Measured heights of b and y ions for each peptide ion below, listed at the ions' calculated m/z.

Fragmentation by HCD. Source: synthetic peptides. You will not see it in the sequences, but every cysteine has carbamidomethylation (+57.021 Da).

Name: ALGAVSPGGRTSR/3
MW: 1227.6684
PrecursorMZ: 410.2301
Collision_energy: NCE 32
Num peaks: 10
175.119 149 y1
185.128 85 b2
242.150 65 b3
262.151 21 y2
365.701 57 y7 2+
409.217 124 y8 2+
458.752 126 y9 2+
494.270 110 y10 2+
522.781 999 y11 2+
579.323 21 y12 2+

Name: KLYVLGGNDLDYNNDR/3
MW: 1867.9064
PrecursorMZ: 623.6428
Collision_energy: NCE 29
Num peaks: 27
175.119 98 y1
242.186 40 b2
259.620 9 y4 2+
290.146 35 y2
337.715 11 b6 2+
341.151 64 y5 2+
398.665 15 y6 2+
404.189 120 y3
405.250 68 b3
455.207 19 y7 2+
480.761 79 b9 2+
504.318 171 b4
518.232 359 y4
594.817 11 b11 2+
617.402 243 b5
674.424 57 b6
681.295 560 y5
683.305 30 y12 2+
731.445 48 b7
796.322 999 y6
845.488 52 b8
909.406 100 y7
960.515 539 b9
1024.433 44 y8
1073.599 33 b10
1188.626 104 b11
1252.519 14 y11

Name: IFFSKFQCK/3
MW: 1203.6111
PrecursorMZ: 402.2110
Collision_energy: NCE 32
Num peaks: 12
147.113 513 y1
261.160 207 b2
307.143 764 y2
355.686 164 y5 2+
399.202 323 y6 2+
435.202 237 y3
472.737 404 y7 2+
546.271 154 y8 2+
582.270 999 y4
710.365 366 y5
797.397 811 y6
944.466 159 y7

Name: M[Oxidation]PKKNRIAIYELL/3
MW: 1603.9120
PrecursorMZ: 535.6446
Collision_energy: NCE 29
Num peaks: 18
132.102 281 y1
245.095 10 b2
245.186 111 y2
251.146 2 b4 2+
373.190 7 b3
374.229 2 y3
386.218 2 b6 2+
442.760 4 b7 2+
478.279 32 b8 2+
501.285 3 b4
534.821 102 b9 2+
616.353 168 b10 2+
650.376 7 y5
680.874 999 b11 2+
737.416 415 b12 2+
955.551 3 b8
1068.635 5 b9
1360.741 7 b11

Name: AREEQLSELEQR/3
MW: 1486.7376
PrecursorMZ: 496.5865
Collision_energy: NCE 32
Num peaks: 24
175.119 130 y1
216.614 2 y3 2+
228.146 40 b2
243.619 32 b4 2+
273.156 40 y4 2+
303.178 408 y2
307.648 112 b5 2+
357.188 42 b3
364.190 27 b6 2+
381.193 12 y6 2+
407.706 56 b7 2+
432.220 437 y3
472.228 9 b8 2+
486.231 322 b4
545.304 687 y4
614.289 999 b5
657.320 43 b11 2+
674.347 522 y5
727.373 261 b6
761.379 781 y6
814.405 76 b7
874.463 85 y7
943.448 160 b8
1056.532 7 b9